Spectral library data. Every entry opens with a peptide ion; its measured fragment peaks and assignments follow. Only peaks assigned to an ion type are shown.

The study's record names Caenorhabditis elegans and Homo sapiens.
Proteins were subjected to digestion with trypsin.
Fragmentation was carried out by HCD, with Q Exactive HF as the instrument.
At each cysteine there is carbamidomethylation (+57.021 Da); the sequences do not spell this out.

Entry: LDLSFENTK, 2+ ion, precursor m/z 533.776
(84.045,110) E-H2O immonium | (84.082,128) K-NH3 immonium
(86.097,999) L/I immonium | (87.056,36) N immonium
(102.056,120) E immonium | (120.081,294) F immonium
(129.102,206) y1-H2O | (130.087,109) y1-NH3
(147.113,227) y1 | (201.124,232) a2
(207.113,63) internal SF-CO | (229.118,191) b2
(235.109,39) internal SF | (244.093,83) internal EN
(246.131,52) y4++ | (248.162,68) y2
(277.120,45) internal FE | (345.177,146) y3-NH3
(362.205,50) y3 | (473.237,35) y4-H2O
(491.248,58) y4 | (638.320,55) y5
(725.353,108) y6 | (838.433,77) y7
P(correct): 99%

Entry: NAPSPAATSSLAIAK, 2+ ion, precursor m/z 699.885
(129.102,409) y1-H2O | (130.086,227) y1-NH3
(147.113,473) y1 | (158.092,585) a2
(186.087,325) b2 | (201.124,94) y2-NH3
(218.150,229) y2 | (238.117,99) internal APS-H2O
(240.134,214) internal PAA | (256.128,99) internal APS
(266.114,75) b3-NH3 | (283.140,202) b3
(331.234,91) y3 | (353.182,79) internal APSP
(402.271,86) y4 | (515.301,999) y11++
(558.816,84) y12++ | (607.342,114) y13++
(689.417,130) y7 | (790.468,243) y8
(861.507,340) y9 | (932.544,235) y10
(1029.597,458) y11 | (1116.621,119) y12
(1213.676,145) y13
P(correct): 99%

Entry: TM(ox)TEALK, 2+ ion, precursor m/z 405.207
(74.061,283) a1 | (84.045,180) E-H2O immonium
(84.081,333) K-NH3 immonium | (86.097,999) L/I immonium
(102.056,88) E immonium | (104.053,42) M immonium
(129.103,522) y1-H2O | (130.087,319) y1-NH3
(147.113,567) y1 | (185.092,107) b2-CH4SO
(249.092,72) b2 | (260.197,94) y2
(302.135,139) internal TEA | (331.235,69) y3
(561.324,136) y5
P(correct): 95%